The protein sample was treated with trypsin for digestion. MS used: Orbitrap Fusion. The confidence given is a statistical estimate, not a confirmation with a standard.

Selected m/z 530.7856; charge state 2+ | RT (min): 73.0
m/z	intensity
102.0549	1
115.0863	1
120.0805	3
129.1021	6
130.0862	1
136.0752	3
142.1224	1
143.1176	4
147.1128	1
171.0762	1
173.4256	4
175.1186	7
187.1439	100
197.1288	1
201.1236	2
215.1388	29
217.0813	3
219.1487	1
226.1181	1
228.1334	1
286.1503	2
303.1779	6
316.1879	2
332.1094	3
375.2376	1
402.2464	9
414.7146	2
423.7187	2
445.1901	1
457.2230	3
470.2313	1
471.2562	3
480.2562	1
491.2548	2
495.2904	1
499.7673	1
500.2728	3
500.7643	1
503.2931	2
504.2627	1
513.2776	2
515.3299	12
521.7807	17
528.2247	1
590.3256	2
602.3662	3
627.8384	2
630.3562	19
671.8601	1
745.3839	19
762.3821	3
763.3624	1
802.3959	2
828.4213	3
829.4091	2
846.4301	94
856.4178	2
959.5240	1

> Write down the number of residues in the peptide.
Its length is 9 residues.

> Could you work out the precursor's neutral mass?
It comes to 1059.557 Da, via (m/z − 1.00728) × 2.

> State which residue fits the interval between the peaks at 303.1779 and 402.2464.
Here the gap is 99.0685, a match for valine (V) with its residue mass of 99.0684.

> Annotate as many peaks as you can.
y1 at 175.1186 | y2 at 303.1779 | y3 at 402.2464 | y4 at 515.3299 | y5 at 630.3562 | y6 at 745.3839 | y7 at 846.4301 | y7²⁺ at 423.7187 | y8 at 959.5240 | y8²⁺ at 480.2562 | b2 at 215.1388 | b3 at 316.1879 | y2-NH3 at 286.1503 | y7-H2O at 828.4213 | y7-NH3 at 829.4091 | y7-H2O²⁺ at 414.7146 | y8-H2O²⁺ at 471.2562 | b2-H2O at 197.1288 | b5-H2O at 528.2247 | a2 at 187.1439 | precursor-H2O²⁺ at 521.7807 | internal-TD at 217.0813 | internal-VQ at 228.1334 | internal-TDD at 332.1094 | internal-LTDD at 445.1901

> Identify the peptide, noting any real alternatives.
TLTDDLVQR - confident

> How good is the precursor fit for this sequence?
The calculated m/z comes out at 530.7853, for an error of +0.6 ppm.

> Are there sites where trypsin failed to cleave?
No missed sites.

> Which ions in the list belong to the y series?
y1, y2, y3, y4, y5, y6, y7 and y8.